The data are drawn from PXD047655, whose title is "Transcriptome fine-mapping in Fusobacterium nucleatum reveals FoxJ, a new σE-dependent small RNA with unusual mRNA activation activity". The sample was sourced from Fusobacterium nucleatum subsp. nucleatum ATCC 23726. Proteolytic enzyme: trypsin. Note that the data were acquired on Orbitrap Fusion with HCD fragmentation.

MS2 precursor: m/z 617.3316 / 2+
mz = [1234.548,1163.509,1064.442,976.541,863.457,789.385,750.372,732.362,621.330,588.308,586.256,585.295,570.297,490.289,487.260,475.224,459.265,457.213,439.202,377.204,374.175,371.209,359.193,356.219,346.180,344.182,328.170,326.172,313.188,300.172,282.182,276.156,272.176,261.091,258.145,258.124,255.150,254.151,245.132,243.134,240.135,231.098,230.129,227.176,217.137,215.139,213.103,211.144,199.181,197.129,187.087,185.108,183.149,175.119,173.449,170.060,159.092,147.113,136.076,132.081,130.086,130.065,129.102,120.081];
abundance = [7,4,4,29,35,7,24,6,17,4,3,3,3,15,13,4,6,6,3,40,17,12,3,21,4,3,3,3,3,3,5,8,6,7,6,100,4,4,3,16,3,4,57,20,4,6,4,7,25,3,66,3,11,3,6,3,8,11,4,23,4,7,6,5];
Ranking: {"AWLLEMITEK": "98%"}
Modifications: none
Chemical formula: C57H92N12O16S
Monoisotopic mass: 1232.6475 Da
Share of listed intensity explained: 72%
Bond coverage: 8 of 9
Taxon: Fusobacterium nucleatum
Residues whose order the peaks leave open: A1-W2
Explained peaks: 129.102 [y1-H2O]; 130.086 [y1-NH3]; 147.113 [y1]; 159.092 [immonium W]; 197.129 [int(IT-H2O)]; 199.181 [int(LL-CO)]; 215.139 [int(IT)]; 217.137 [int(MI-CO)]; 227.176 [int(LL)]; 230.129 [a2]; 231.098 [int(TE)]; 243.134 [int(LE)]; 245.132 [int(MI)]; 258.124 [b2]; 258.145 [y2-H2O]; 261.091 [int(EM)]; 272.176 [int(WL-CO)]; 276.156 [y2]; 300.172 [int(WL)]; 326.172 [int(ITE-H2O)]; 328.170 [int(MIT-H2O)]; 344.182 [int(ITE)]; 346.180 [int(MIT)]; 356.219 [int(LLE)]; 359.193 [y3-H2O]; 371.209 [b3]; 374.175 [int(LEM)]; 377.204 [y3]; 475.224 [int(EMIT)]; 487.260 [int(LLEM)]; 490.289 [y4]; 621.330 [y5]; 732.362 [y6-H2O]; 750.372 [y6]; 863.457 [y7]; 976.541 [y8]